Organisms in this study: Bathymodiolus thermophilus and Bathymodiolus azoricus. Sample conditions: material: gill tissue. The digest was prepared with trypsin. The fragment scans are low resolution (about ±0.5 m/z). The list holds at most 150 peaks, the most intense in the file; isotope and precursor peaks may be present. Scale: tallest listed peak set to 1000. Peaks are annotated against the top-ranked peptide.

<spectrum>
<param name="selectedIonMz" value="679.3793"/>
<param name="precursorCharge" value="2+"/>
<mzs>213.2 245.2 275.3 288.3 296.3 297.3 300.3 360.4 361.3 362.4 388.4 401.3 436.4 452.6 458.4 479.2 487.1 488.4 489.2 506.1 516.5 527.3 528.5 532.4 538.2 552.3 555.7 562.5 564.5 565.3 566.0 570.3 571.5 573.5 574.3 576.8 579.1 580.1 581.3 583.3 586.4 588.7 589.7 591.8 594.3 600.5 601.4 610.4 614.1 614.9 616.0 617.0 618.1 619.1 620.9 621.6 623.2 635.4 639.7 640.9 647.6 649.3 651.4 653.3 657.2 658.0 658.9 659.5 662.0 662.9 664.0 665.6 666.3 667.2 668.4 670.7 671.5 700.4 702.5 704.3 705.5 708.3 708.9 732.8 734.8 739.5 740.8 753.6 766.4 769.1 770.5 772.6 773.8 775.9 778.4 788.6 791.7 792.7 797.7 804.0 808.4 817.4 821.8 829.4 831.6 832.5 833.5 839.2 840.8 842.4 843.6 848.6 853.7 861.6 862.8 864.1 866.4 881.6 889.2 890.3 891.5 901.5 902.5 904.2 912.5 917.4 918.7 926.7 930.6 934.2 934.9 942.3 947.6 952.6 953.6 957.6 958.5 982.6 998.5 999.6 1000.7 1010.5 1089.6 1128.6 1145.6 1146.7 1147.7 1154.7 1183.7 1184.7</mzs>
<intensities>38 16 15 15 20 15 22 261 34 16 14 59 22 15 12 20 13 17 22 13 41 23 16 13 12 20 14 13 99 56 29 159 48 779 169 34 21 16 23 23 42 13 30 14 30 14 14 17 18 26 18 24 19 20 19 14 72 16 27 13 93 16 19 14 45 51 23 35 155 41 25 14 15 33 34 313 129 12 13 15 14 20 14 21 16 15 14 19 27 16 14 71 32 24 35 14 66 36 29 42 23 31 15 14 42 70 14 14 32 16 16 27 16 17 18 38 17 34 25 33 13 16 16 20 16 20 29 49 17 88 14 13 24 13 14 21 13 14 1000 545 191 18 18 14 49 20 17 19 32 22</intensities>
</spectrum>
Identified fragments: 401.3 is y3 +IIR, 772.6 is y7, 998.5 is y9 +PE, 1145.6 is y10 +M(ox), 573.5 is y10++, 213.2 is b2 +IV, 360.4 is b3 +M(ox), 586.4 is b5 +PE, 957.6 is b9, 1183.7 is b11 +II, 564.5 is y10-H2O++, 670.7 is parent-H2O++, 361.3 is b3 13C, 773.8 is y7 13C, 958.5 is b9 13C, 999.6 is y9 13C, 1146.7 is y10 13C, 1184.7 is b11 13C
Peptide: IVM(ox)PENSGLIIR
P(correct): 0.99
Modified residues: oxidation on M3 | Chemical formula: C59H104N16O18S | Calculated monoisotopic mass: 1356.7435 Da | Error: +0.4 ppm | Intensity explained: 47% | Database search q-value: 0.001